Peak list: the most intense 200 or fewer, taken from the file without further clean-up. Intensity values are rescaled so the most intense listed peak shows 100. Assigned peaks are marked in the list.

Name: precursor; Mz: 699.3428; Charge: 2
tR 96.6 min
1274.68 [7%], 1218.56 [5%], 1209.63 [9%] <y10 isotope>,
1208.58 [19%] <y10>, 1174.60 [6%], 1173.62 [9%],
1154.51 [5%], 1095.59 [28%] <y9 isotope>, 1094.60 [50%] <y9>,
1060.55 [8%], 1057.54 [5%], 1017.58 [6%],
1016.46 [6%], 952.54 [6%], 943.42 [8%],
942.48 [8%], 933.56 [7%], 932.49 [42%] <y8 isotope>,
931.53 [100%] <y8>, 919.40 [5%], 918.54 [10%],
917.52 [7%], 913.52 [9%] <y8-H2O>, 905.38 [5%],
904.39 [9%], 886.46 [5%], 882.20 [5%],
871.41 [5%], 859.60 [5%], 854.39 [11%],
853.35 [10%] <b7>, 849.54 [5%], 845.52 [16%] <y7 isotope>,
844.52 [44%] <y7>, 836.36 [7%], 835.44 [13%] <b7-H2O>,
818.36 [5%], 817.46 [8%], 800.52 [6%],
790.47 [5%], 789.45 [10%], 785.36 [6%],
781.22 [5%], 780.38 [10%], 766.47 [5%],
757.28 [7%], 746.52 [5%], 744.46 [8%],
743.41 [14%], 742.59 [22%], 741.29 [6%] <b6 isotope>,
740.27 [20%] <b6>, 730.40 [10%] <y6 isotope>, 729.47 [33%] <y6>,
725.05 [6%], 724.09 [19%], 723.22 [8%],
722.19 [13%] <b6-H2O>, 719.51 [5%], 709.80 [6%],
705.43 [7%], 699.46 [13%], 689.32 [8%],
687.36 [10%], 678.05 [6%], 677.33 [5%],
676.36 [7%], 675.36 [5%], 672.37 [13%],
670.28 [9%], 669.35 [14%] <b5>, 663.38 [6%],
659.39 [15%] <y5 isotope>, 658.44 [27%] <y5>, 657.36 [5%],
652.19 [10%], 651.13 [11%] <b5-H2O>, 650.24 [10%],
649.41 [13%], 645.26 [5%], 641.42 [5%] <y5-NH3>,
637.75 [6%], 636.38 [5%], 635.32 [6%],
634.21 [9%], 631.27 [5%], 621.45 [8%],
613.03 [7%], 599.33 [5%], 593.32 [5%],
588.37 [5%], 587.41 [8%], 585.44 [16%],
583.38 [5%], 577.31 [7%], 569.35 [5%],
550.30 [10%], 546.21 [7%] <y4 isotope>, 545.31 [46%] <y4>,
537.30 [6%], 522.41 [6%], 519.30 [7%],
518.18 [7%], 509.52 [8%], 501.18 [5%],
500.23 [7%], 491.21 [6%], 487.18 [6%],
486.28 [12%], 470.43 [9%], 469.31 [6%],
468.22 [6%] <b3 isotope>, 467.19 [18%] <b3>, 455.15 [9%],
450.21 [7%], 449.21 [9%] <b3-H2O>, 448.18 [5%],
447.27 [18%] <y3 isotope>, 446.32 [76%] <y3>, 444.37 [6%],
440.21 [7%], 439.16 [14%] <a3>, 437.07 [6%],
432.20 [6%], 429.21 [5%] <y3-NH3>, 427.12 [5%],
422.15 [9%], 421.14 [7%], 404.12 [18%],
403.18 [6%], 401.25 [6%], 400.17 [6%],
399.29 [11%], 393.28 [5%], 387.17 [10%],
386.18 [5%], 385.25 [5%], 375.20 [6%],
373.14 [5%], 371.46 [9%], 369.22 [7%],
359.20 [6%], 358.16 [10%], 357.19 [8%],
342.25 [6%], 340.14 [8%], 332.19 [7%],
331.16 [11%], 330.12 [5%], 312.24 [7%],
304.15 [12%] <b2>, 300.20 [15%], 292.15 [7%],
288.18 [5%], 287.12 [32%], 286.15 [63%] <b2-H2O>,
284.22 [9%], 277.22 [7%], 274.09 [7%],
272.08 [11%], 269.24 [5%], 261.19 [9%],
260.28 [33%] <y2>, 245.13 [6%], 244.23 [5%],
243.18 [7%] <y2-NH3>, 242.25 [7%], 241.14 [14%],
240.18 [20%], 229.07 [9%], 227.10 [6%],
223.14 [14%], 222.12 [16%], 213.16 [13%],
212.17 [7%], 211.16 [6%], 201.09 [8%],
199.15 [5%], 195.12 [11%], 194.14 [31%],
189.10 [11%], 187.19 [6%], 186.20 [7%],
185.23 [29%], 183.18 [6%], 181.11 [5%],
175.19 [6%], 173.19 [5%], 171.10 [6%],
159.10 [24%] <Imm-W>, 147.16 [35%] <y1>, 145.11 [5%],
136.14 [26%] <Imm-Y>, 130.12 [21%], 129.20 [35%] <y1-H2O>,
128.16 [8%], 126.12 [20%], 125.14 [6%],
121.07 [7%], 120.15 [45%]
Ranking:
1. (ac)-M(ox)NYSDAIVWLK | about even, 50%
2. anything else | about even, 50%
Neutral mass: 1396.671 Da

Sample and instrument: Species in the dataset: Homo sapiens and Mus musculus. The study asks whether disrupting selenocysteine metabolism upstream of GPX4 drives oxidative cell death, measuring protein S-cysteinylation. PSTK-knockout human HT-1080 cells and Txnrd1-knockout mouse Pfa1 cells were treated with or without buthionine sulfoximine to deplete glutathione, in the presence of liproxstatin-1, and cysteinylated, NEM-capped and unmodified cysteines were quantified in the same run. Sample details: extract: in-gel tryptic digest. Protein cleavage by trypsin. Instrument and fragmentation method: Orbitrap Fusion Lumos, HCD. Fragments were measured at unit resolution, so match them within 0.5 m/z.